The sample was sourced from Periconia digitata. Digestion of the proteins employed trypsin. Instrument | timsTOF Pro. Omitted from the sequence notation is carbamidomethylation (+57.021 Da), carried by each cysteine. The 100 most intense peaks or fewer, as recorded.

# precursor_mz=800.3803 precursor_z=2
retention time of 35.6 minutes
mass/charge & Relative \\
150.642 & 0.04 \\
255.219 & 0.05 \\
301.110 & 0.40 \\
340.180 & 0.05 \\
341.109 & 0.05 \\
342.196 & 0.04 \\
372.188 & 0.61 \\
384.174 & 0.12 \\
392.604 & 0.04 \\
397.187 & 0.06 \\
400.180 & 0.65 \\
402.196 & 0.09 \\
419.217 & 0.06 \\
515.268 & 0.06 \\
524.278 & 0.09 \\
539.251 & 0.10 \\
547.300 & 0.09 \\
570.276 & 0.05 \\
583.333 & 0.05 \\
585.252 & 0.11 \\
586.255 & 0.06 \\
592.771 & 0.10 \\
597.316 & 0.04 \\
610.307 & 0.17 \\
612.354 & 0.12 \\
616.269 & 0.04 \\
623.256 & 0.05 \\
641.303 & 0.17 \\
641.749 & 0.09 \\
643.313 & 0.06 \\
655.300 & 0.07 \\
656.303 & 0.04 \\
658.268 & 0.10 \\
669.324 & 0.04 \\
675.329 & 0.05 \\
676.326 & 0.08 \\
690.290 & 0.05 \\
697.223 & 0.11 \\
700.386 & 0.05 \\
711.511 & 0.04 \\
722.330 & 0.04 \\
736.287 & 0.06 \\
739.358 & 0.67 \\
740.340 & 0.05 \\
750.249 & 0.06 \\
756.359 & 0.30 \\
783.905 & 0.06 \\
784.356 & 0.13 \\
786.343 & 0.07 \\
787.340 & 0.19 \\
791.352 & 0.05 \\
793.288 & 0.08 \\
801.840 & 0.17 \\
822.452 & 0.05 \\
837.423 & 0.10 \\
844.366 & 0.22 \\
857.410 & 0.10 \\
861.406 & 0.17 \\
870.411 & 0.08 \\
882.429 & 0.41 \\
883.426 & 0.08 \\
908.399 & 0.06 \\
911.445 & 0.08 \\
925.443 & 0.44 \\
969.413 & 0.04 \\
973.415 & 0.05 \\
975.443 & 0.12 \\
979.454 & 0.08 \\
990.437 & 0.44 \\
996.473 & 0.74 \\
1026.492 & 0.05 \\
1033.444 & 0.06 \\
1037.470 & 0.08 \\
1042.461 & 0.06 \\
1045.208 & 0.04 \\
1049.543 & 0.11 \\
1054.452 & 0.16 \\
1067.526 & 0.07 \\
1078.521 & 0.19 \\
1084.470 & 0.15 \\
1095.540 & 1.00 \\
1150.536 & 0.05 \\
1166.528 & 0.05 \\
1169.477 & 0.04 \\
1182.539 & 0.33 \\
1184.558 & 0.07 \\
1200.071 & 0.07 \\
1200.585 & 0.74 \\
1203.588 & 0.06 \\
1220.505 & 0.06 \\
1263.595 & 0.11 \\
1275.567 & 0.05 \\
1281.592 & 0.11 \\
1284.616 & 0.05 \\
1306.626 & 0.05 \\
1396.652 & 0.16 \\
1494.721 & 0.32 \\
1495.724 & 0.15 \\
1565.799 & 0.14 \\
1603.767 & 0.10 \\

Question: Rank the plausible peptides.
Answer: ADNVPIEWEQVNVS 99%

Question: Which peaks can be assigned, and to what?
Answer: 1200.59 [y_10] | 739.36 [b_7] | 400.18 [b_4] | 372.19 [a_4] | 925.44 [b_8] | 990.44 [y_8] | 301.11 [b_3] | 1182.54 [b_10] | 1494.72 [b_13] | 861.41 [y_7] | 1396.65 [y_12-NH3] | 1495.72 [b_13 M+1] | 1263.60 [b_11-H2O] | 1281.59 [b_11] | 908.40 [b_8-NH3] | 675.33 [y_6] | 973.42 [y_8-NH3] | 722.33 [b_7-NH3]

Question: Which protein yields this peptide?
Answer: Isocitrate dehydrogenase [NAD] subunit 1, mitochondrial (PDIGIT_LOCUS15233, A0A9W4UTF7), residues 72 to 85.

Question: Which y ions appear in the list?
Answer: y6, y7, y8 and y10.